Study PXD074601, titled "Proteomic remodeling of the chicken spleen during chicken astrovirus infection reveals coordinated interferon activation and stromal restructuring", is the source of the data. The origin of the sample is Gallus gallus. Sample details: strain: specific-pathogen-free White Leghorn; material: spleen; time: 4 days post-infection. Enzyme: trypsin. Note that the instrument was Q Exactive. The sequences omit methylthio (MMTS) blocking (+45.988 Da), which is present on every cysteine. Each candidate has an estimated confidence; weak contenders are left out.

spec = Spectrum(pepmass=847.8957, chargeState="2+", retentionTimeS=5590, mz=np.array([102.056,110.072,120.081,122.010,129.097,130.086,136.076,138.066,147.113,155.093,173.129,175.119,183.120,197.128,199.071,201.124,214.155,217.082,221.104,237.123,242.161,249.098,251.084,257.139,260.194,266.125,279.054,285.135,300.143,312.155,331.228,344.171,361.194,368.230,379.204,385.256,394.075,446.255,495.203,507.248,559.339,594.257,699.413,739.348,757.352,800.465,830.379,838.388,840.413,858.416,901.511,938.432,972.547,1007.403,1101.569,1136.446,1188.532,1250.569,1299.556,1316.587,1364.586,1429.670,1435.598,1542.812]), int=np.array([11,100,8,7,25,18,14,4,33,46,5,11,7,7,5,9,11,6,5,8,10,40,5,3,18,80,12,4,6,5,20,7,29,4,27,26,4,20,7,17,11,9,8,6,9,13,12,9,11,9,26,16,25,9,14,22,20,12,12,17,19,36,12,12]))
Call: HQIQSYTCEIDALK - 99%
Calculated mass: 1693.7804 Da
Precursor mass error: -2.1 ppm
Share of listed intensity explained: 61%
Backbone bonds with an ion: 11 of 13
Neutral mass: 1693.777 Da
Residues whose order the peaks leave open: H1-Q2, S5-Y6
Identified fragments: imm(H) 110.072; b2 266.125; b2-NH3 249.098; y12 1429.670; y1 147.113; b3-H2O 361.194; b3 379.204; b9 1136.446; y10 1188.532; y3 331.228; y4 446.255; b11 1364.586; y2 260.194; y1-NH3 130.086; y11 1316.587; y8 938.432; imm(Y) 136.076; y11-NH3 1299.556; b12 1435.598; b7-H2O 840.413; y5 559.339; imm(E) 102.056; b6 757.352; b7 858.416; b8 1007.403; b8-H2O^2+ 495.203; b6-H2O 739.348